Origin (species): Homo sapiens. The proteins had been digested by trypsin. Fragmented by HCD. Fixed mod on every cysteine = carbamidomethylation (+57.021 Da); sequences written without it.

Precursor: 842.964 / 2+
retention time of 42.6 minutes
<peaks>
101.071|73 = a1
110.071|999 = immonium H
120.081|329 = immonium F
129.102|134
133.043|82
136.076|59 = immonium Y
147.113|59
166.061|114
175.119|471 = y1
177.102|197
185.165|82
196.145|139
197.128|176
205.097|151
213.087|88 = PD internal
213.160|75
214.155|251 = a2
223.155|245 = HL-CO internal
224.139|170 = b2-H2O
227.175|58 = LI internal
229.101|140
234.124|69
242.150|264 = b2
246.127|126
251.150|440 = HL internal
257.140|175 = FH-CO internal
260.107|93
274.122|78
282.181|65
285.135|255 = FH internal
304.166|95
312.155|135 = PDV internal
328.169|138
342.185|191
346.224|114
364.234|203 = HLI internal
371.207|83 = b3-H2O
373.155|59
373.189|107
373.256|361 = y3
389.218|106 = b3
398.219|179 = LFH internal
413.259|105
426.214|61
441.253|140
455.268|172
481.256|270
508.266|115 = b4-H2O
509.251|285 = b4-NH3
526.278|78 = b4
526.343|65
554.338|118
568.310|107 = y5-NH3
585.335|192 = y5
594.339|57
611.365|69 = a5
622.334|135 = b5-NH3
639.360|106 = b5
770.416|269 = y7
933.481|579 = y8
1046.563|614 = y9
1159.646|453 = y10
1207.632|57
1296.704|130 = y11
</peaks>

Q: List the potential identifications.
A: QLFHLIYGQPDVVR
How sure: very high, 99%

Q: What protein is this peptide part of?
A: Neurobeachin-like protein 2 (NBEAL2, Q6ZNJ1), residues 1263 to 1276.

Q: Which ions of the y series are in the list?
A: y1, y3, y5, y7, y8, y9, y10 and y11.